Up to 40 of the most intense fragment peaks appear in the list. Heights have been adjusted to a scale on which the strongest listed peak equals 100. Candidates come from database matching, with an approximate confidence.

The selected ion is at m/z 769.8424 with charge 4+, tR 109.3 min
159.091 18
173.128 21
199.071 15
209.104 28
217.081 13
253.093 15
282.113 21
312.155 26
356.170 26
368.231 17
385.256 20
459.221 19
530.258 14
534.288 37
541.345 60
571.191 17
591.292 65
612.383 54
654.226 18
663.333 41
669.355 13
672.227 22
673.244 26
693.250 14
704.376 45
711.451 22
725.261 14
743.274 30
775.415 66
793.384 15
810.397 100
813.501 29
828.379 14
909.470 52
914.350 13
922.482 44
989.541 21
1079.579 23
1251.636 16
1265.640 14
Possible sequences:
- HDTGC(+57.02)TAGGGADNMGVFYDAGLVFETNTAK [probable, 90%]
Molecular formula: C130H194N36O47S2 | Calculated monoisotopic mass: 3075.3338 Da | Cleavages seen: 11 of 29 | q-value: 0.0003 | Neutral mass: 3075.340 Da
Peak identities:
b(2): 253.093
y(5): 534.288
b(5): 571.191
b(6)-H2O: 654.226
y(6): 663.333
b(14)^2: 673.244
b(15)-NH3^2: 693.250
b(7)-H2O: 725.261
b(7): 743.274
y(7)-NH3: 793.384
y(7): 810.397
y(8): 909.470
b(10): 914.350
y(10): 1079.579
y(12): 1265.640

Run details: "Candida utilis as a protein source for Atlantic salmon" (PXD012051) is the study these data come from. Organism of origin: Salmo salar. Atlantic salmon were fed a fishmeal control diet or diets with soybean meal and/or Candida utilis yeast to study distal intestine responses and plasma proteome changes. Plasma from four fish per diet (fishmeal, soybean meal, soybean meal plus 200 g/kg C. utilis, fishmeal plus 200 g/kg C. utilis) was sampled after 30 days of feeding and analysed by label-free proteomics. Conditions of this sample: material: blood plasma. Peptides were produced with trypsin as the protease. Acquisition instrument: Q Exactive.